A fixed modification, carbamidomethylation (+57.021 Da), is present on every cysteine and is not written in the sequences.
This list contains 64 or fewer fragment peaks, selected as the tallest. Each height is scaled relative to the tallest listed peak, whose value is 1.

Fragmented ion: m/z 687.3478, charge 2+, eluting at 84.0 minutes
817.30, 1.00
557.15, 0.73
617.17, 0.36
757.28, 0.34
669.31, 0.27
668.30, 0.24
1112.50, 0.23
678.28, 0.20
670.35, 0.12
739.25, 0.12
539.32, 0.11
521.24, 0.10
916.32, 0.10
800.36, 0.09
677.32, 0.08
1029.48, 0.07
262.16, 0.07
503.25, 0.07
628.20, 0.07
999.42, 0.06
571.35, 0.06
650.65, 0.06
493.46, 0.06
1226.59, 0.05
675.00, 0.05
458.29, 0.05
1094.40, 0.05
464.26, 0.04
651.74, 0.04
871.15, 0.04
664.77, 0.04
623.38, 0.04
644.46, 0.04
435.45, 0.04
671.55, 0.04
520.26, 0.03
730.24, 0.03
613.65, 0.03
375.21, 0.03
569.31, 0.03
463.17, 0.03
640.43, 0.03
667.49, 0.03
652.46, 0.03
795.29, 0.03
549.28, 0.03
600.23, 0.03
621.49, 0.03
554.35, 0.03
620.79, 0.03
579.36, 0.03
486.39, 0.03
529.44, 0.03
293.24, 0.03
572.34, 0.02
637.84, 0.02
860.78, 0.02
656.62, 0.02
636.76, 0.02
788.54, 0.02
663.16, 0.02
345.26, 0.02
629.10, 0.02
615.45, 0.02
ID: DLASQIENQLDK
Chance of being right: 90%
Chemical formula: C57H96N16O23; Monoisotopic mass: 1372.6834 Da; Precursor error: -1.7 ppm; Matched intensity: 27%; Backbone bonds with an ion: 5 of 11; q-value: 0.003; From protein: Recombination protein 107 (REC107, P21651); Species: Saccharomyces cerevisiae; Precursor neutral mass: 1372.681 Da; Order not shown by the fragments: D1-I6, D11-K12
Annotation:
ion	m/z
y5	617.17
b7	757.28
b10	1112.50
p-18^2	678.28
b7-18	739.25
y2	262.16
y4	503.25
b6	628.20
b9	999.42
b10-18	1094.40
y3	375.21
b6+i	629.10

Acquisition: The material is from Saccharomyces cerevisiae. The study seeks yeast proteins whose older copies are preferentially retained by mother cells at division, which may contribute to replicative aging. Virgin G1 cells were grown through one synchronized cycle while newly synthesized proteins were labelled with stable-isotope amino acids; mother and daughter cells were then separated and their proteomes analysed in three datasets, each fractionated. Experimental condition: run type: fraction series; material: mother cells; time: one synchronized cell cycle from virgin G1 cells; fraction: 1. Proteins were proteolysed with trypsin. Which instrument? LTQ Orbitrap. MS2 resolution: low (0.5 m/z tolerance).